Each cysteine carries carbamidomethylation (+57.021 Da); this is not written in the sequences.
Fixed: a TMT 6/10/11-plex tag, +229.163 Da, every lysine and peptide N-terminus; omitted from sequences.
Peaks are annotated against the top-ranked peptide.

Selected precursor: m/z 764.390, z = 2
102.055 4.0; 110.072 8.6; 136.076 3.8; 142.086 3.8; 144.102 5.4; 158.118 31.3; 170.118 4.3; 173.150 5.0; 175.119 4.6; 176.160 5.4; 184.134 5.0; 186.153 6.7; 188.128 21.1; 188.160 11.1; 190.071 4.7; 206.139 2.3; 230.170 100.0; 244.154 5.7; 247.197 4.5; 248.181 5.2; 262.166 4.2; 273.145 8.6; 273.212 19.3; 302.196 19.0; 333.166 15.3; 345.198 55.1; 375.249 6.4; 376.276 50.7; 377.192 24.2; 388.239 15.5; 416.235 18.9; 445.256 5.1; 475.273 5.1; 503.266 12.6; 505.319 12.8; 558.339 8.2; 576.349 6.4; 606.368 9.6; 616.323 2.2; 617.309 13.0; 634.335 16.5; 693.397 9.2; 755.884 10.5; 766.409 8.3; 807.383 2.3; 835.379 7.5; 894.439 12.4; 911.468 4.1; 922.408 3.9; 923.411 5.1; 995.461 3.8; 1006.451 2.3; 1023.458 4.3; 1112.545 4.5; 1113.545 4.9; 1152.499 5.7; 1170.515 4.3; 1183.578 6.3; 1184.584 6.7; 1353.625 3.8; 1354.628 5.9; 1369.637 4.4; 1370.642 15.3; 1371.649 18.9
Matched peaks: 102.055 imm E; 230.170 cleaved tag; 345.198 b1; 376.276 y1; 388.239 a2; 416.235 b2; 475.273 a3; 503.266 b3; 505.319 y2; 606.368 y3; 617.309 b4; 693.397 y4; 807.383 a5; 835.379 b5; 894.439 y5-NH3; 911.468 y5; 922.408 b6; 995.461 a7; 1023.458 b7; 1112.545 y7; 1113.545 y7 iso1; 1152.499 b8; 1183.578 y8; 1184.584 y8 iso1
Putative IDs:
* DASNW[+31.9898]STEK | 90%
Chemical formula: C59[13C]8H104N14[15N]2O24; Theoretical neutral mass: 1526.7618 Da; Share of listed intensity explained: 51%; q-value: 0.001; Source protein: Activator of 90 kDa heat shock protein ATPase homolog 1 (Ahsa1, Q8BK64); Residues: 31-39; Neutral mass: 1526.765 Da; Residues whose order the peaks leave open: none

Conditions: Taxon: Mus musculus. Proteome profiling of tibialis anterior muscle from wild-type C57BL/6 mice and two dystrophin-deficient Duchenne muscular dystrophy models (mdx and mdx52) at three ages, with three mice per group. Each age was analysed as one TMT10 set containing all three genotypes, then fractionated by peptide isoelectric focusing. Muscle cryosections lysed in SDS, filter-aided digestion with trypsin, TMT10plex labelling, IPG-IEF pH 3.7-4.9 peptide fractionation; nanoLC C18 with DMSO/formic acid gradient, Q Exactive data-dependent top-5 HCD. Digestion: trypsin. Spectra were recorded on Q Exactive using HCD fragmentation.